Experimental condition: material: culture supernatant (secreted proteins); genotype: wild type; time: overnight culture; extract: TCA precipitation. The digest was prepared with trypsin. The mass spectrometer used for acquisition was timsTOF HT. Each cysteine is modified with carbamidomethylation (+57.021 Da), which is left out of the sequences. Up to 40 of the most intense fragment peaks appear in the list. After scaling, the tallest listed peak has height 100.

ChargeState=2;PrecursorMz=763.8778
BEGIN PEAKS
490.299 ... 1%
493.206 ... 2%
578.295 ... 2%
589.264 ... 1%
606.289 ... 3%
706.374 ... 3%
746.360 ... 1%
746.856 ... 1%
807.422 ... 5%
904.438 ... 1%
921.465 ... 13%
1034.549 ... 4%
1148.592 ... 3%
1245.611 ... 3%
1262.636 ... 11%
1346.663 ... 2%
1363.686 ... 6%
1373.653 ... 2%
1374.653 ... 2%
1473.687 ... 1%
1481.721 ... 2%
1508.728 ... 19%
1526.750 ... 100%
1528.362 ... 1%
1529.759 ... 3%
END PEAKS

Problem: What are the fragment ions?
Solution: 490.299: y4; 706.374: y6 +SE; 807.422: y7 +T; 921.465: y8 +N; 1034.549: y9 +L; 1148.592: y10 +N; 1262.636: y11 +N; 1363.686: y12 +T; 493.206: b4; 606.289: b5 +L; 904.438: y8-NH3; 1245.611: y11-NH3; 1346.663: y12-NH3; 589.264: b5-NH3; 578.295: a5; 1526.750: precursor

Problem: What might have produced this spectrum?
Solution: YTNNLNTSENTKK
How sure: confident, 99%

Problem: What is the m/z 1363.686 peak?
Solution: The ion y12 accounts for m/z 1363.686: the last 12 residues (TNNLNTSENTKK), charge 1+.

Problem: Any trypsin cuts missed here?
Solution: Yes, 1; the enzyme did not cut after K12.